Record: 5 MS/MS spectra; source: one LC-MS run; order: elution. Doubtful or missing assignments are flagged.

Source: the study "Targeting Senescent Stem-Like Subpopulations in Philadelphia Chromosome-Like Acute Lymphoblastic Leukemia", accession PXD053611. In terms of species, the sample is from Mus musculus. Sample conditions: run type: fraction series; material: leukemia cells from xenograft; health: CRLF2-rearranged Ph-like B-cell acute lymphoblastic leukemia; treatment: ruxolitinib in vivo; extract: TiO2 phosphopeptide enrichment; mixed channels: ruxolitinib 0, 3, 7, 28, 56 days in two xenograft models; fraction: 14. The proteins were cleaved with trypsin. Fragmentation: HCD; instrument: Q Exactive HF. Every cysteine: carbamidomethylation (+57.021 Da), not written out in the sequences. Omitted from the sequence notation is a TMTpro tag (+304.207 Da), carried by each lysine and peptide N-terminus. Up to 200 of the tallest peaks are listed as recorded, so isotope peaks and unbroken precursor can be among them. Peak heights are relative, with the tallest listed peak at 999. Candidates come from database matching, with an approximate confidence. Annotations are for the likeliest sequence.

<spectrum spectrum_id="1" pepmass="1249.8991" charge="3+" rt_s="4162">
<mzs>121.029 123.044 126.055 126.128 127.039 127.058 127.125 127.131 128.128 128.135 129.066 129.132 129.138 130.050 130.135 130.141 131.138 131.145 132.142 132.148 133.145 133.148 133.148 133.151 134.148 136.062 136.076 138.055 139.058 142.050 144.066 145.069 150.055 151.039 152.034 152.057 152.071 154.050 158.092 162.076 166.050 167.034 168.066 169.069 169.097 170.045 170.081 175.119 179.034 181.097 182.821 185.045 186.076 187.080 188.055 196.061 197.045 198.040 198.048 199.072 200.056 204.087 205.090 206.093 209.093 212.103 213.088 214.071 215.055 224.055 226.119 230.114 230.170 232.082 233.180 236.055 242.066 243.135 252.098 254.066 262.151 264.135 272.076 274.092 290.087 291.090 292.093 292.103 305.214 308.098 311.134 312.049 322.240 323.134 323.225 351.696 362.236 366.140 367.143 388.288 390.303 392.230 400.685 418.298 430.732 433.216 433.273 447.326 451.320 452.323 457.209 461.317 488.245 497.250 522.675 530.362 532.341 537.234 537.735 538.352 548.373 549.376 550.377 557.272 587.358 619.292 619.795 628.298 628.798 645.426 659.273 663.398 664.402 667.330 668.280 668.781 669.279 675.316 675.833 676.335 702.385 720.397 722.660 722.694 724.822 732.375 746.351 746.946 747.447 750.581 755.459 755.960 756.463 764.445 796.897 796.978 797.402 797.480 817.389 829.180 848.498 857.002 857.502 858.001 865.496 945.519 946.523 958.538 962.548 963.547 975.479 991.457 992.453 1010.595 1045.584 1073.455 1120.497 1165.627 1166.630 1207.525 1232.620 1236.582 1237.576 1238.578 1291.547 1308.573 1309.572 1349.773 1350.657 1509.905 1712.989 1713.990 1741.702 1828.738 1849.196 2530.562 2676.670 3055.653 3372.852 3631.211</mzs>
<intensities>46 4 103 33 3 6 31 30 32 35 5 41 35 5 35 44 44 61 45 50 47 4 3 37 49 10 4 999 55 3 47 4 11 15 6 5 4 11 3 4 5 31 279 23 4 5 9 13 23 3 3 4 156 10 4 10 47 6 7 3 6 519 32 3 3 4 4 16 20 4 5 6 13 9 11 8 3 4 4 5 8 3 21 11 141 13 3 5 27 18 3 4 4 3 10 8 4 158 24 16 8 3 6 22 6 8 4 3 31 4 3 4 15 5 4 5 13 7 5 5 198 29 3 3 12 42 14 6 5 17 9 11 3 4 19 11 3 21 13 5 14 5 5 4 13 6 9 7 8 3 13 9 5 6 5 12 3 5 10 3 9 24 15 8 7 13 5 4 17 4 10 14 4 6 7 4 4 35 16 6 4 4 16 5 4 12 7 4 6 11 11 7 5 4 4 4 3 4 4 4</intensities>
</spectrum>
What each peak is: 126.128: reporter ion | 127.125: reporter ion | 127.131: reporter ion | 128.128: reporter ion | 128.135: reporter ion | 129.132: reporter ion | 129.138: reporter ion | 130.135: reporter ion | 130.141: reporter ion | 131.138: reporter ion | 131.145: reporter ion | 132.142: reporter ion | 132.148: reporter ion | 133.145: reporter ion | 133.148: reporter ion | 133.148: reporter ion | 133.151: reporter ion | 134.148: reporter ion | 138.055: ox HexNAc fragment | 139.058: ox HexNAc fragment iso1 | 144.066: ox HexNAc fragment | 145.069: ox HexNAc fragment iso1 | 168.066: ox HexNAc-2H2O | 169.069: ox HexNAc-2H2O iso1 | 186.076: ox HexNAc-H2O | 187.080: ox HexNAc-H2O iso1 | 204.087: ox HexNAc | 205.090: ox HexNAc iso1 | 206.093: ox HexNAc iso2 | 213.088: internal-DP | 290.087: ox NeuGc-H2O | 291.090: ox NeuGc-H2O iso1 | 292.093: ox NeuGc-H2O iso2 | 305.214: intact tag | 308.098: ox NeuGc | 366.140: ox HexHexNAc | 367.143: ox HexHexNAc iso1 | 418.298: b1 | 451.320: y1 | 452.323: y1 iso1 | 530.362: y2-H2O | 532.341: b2 | 548.373: y2 | 549.376: y2 iso1 | 550.377: y2 iso2 | 645.426: b3 | 663.398: y3 | 664.402: y3 iso1 | 755.459: Y0²⁺ | 755.960: Y0²⁺ iso1 | 756.463: Y0²⁺ iso2 | 857.002: Y1²⁺ | 857.502: Y1²⁺ iso1 | 858.001: Y1²⁺ iso2 | 945.519: b6-NH3 | 946.523: b6-NH3 iso1 | 962.548: b6 | 963.547: b6 iso1 | 1509.905: Y0 | 1712.989: Y1 | 1713.990: Y1 iso1
Likeliest peptide: LN(HexNAc4Hex5NeuGc2)LTTDPK picked at isotope +1 (0.90)
Explained intensity: 75% | Species: Mus musculus | Precursor neutral mass: 3746.675 Da (M+1 peak) | Order not fixed by the main ion series: none

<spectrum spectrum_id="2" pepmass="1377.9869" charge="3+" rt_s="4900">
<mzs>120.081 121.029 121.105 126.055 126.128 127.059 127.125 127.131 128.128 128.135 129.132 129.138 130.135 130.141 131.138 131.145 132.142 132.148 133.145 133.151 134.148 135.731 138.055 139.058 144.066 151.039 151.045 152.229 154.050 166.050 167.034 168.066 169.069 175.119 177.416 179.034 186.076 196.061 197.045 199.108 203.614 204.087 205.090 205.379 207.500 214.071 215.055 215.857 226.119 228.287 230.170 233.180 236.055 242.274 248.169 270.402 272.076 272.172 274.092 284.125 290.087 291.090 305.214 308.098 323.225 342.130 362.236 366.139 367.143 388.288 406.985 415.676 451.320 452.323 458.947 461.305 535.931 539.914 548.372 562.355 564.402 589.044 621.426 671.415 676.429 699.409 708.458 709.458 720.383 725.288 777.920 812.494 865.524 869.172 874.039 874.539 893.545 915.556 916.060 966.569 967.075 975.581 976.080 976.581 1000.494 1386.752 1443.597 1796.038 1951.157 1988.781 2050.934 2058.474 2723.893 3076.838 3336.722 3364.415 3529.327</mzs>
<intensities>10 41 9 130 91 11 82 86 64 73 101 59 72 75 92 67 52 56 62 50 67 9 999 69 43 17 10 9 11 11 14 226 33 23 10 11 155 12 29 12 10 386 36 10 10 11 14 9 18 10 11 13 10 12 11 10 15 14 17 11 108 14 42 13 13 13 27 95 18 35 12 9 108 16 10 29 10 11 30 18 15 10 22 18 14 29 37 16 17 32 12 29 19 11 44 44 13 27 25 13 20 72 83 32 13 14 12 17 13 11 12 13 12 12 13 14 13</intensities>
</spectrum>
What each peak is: 126.128: reporter ion | 127.125: reporter ion | 127.131: reporter ion | 128.128: reporter ion | 128.135: reporter ion | 129.132: reporter ion | 129.138: reporter ion | 130.135: reporter ion | 130.141: reporter ion | 131.138: reporter ion | 131.145: reporter ion | 132.142: reporter ion | 132.148: reporter ion | 133.145: reporter ion | 133.151: reporter ion | 134.148: reporter ion | 138.055: ox HexNAc fragment | 139.058: ox HexNAc fragment iso1 | 144.066: ox HexNAc fragment | 168.066: ox HexNAc-2H2O | 169.069: ox HexNAc-2H2O iso1 | 186.076: ox HexNAc-H2O | 204.087: ox HexNAc | 205.090: ox HexNAc iso1 | 305.214: intact tag | 362.236: b1 | 366.139: ox HexHexNAc | 367.143: ox HexHexNAc iso1 | 451.320: y1 | 452.323: y1 iso1 | 461.305: b2 | 562.355: b3 | 564.402: y2 | 621.426: y3 | 671.415: a4 | 699.409: b4 | 708.458: y4 | 709.458: y4 iso1 | 812.494: b5 | 874.039: Y0²⁺ | 874.539: Y0²⁺ iso1 | 975.581: Y1²⁺ | 976.080: Y1²⁺ iso1 | 976.581: Y1²⁺ iso2
Likeliest peptide: GVTHLNISGLK plus an N-glycan near 2385 Da; its composition is open (0.90)
Precursor neutral mass: 4130.939 Da

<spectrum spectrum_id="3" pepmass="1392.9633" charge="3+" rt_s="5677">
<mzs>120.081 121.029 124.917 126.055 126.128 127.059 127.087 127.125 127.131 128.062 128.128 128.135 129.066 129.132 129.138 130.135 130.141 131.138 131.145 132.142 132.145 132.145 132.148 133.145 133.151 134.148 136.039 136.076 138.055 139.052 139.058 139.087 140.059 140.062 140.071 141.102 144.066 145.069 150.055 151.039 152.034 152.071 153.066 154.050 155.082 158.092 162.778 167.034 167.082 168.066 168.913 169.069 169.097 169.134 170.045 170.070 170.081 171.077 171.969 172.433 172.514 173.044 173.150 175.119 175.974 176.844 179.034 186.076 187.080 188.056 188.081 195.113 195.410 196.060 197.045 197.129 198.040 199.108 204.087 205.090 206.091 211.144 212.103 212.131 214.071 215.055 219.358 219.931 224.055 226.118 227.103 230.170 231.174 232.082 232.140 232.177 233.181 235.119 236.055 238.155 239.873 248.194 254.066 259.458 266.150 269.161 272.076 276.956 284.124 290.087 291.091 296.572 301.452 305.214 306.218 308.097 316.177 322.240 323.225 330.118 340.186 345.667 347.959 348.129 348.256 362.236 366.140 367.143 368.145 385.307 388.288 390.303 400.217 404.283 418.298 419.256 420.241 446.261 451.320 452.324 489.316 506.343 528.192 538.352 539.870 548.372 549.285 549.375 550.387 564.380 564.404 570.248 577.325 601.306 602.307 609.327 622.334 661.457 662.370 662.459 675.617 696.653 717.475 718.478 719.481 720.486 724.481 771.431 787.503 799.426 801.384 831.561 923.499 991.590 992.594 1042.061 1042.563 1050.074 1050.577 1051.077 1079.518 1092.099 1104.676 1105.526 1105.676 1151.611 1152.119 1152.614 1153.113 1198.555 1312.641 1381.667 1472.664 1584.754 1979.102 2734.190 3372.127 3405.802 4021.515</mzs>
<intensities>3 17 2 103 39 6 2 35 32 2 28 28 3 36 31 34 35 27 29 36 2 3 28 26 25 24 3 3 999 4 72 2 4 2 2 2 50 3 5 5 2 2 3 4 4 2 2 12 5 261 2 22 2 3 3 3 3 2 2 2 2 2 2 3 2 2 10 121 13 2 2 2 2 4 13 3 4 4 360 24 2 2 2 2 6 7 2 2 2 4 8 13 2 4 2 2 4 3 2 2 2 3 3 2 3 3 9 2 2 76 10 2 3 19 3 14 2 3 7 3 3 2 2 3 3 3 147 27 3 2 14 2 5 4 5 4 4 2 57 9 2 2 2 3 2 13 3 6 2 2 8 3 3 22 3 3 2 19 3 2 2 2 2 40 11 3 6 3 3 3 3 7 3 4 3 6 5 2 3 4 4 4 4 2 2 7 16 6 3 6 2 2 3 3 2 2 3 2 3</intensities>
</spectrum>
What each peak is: -
Likeliest peptide: no peptide assigned
Precursor neutral mass: 4175.868 Da

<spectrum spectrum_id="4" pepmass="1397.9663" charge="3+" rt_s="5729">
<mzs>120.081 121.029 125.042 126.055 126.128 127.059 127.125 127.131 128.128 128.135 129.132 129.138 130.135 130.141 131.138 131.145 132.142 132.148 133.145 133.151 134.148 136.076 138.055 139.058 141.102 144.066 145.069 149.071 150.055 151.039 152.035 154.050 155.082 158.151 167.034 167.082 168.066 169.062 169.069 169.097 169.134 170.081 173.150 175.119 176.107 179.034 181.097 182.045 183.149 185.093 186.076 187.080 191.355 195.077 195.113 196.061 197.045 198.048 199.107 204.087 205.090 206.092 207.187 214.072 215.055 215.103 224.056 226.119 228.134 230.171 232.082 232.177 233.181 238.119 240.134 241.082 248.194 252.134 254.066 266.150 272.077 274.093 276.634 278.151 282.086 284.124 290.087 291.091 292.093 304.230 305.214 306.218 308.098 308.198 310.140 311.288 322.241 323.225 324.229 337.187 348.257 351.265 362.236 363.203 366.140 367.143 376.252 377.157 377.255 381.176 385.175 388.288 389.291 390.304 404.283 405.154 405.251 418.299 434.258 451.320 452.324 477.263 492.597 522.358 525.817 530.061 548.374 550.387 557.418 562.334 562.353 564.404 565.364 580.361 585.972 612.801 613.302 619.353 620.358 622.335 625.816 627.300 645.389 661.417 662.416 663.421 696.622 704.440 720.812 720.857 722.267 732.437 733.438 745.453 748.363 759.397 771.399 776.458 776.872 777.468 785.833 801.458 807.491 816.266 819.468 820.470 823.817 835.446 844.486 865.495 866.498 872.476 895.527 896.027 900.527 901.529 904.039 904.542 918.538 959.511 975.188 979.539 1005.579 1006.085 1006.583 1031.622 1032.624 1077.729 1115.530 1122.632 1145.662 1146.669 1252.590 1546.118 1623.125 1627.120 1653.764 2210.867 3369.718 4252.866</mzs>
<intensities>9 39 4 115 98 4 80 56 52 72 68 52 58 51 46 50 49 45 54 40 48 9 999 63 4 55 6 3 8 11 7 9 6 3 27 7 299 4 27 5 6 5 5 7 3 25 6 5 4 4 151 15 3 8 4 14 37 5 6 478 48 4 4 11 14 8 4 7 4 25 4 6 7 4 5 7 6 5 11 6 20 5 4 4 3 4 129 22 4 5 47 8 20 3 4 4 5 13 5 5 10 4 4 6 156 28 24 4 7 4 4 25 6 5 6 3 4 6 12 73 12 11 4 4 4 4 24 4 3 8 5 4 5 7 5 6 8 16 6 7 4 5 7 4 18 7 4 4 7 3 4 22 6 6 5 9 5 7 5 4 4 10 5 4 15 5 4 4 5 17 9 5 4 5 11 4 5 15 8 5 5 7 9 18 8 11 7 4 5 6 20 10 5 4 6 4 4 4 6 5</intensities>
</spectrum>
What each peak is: -
Likeliest peptide: unassigned
Precursor neutral mass: 4190.877 Da

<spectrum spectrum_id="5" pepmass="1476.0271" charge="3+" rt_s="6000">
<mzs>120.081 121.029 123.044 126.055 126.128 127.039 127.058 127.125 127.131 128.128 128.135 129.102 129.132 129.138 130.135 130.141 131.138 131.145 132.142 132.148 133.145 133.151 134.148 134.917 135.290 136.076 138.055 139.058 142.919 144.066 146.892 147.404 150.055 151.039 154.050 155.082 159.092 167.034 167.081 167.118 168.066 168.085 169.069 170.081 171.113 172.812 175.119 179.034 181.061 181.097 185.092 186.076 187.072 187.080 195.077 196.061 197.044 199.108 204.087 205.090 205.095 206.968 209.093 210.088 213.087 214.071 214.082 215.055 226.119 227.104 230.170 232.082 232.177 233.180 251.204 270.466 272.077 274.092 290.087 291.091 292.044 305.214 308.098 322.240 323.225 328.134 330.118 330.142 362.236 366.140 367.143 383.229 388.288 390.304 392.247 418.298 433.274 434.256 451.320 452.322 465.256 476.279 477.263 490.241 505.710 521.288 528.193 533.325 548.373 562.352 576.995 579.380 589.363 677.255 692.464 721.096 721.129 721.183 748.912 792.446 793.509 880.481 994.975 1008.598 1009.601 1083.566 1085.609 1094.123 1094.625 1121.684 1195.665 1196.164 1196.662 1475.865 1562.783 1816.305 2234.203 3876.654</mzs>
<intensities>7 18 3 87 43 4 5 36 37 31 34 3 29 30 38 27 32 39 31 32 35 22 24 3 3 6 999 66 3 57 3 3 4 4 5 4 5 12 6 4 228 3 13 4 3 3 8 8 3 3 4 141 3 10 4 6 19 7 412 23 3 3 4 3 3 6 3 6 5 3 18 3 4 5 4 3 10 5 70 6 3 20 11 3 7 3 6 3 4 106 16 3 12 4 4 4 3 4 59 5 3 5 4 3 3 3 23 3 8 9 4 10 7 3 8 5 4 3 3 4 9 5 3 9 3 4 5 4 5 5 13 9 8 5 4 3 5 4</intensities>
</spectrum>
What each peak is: -
Likeliest peptide: no peptide assigned
Precursor neutral mass: 4425.059 Da